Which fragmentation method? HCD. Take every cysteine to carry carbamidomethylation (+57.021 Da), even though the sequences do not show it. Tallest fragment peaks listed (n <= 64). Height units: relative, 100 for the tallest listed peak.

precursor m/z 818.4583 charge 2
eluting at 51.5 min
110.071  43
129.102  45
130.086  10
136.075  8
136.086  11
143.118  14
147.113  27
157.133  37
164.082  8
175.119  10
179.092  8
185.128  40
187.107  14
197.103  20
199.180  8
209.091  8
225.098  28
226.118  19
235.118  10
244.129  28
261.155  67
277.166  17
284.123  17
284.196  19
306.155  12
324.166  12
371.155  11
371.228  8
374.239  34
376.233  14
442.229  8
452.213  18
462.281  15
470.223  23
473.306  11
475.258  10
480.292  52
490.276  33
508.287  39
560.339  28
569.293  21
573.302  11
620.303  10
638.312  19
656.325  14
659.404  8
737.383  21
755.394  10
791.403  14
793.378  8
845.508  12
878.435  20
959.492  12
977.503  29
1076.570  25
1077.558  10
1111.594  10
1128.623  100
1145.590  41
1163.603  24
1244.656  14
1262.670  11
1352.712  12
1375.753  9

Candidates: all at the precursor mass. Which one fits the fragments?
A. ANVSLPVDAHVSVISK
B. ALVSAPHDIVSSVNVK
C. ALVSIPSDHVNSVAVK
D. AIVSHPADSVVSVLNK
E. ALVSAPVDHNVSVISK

(D)
Ion types: b and y; matched: 1 for A, 7 for B, 5 for C, 20 for D and 5 for E.

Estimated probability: 99%
Fragment matches: 110.071: Imm-H, 129.102: y1-H2O, 130.086: y1-NH3, 147.113: y1, 157.133: a2, 185.128: b2, 187.107: int. VS, 197.103: int. SH-CO, 225.098: int. SH, 235.118: int. HP, 244.129: y2-NH3, 261.155: y2, 284.123: int. PAD, 284.196: b3, 306.155: int. HPA, 324.166: int. VSH, 371.155: int. PADS, 371.228: b4, 374.239: y3, 470.223: int. PADSV, 473.306: y4, 480.292: a5, 490.276: b5-H2O, 508.287: b5, 560.339: y5, 569.293: int. PADSVV, 573.302: b12-H2O^2+, 659.404: y6, 791.403: b8, 845.508: y8, 878.435: b9, 959.492: b10-H2O, 977.503: b10, 1076.570: b11, 1111.594: y11-NH3, 1128.623: y11, 1145.590: b12-H2O, 1163.603: b12, 1244.656: b13-H2O, 1262.670: b13, 1352.712: y13, 1375.753: b14